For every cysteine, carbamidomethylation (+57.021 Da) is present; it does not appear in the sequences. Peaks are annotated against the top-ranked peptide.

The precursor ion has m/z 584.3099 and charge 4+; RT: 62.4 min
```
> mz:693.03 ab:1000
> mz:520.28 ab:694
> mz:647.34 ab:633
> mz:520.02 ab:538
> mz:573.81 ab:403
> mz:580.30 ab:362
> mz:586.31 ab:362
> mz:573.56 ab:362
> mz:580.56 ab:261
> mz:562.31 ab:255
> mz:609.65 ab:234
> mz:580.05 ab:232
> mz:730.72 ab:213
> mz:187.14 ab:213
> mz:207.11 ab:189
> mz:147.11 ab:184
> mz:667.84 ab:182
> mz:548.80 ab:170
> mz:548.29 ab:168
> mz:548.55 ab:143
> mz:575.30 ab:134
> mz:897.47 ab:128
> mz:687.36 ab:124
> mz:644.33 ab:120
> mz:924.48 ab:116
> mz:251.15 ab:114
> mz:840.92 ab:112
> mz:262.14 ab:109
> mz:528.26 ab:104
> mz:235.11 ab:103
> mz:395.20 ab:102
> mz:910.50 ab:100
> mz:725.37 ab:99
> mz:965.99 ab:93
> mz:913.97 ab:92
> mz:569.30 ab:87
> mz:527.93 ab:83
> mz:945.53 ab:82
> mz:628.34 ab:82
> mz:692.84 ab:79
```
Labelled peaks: y1+ +K 147.11; y2+ +D 262.14; y16++ 913.97; y16+++ 609.65; y17+++ +L 647.34; y18+++ +H 693.03; y18++++ 520.02; y19+++ +I 730.72; y19++++ 548.29; b3+ +(carb)-TIH 395.20; precursor-NH3++++ 580.05; y18++++ isotope 520.28; y19++++ isotope 548.55; y19++++ 2nd isotope 548.80; precursor-NH3++++ isotope 580.30; precursor-NH3++++ 2nd isotope 580.56
Candidate peptides:
1. (carb)-TIHLSSIRPPRLEGENTQDK (good)
PTMs: carbamylation on the N-terminus
Chemical formula: C98H164N32O34
Calculated monoisotopic mass: 2333.2088 Da
Error: +0.7 ppm
Intensity explained: 58%
Bond coverage: 6 of 19
Stretches of unproven order: S5-Q18

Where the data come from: Species of origin: Homo sapiens. Recorded for this sample: strain: NB4; material: cells; medium: RPMI-1640; method: label-free nanoLC-MS/MS, Q Exactive, Top10 HCD. Digestion was done with trypsin. Which fragmentation method? HCD.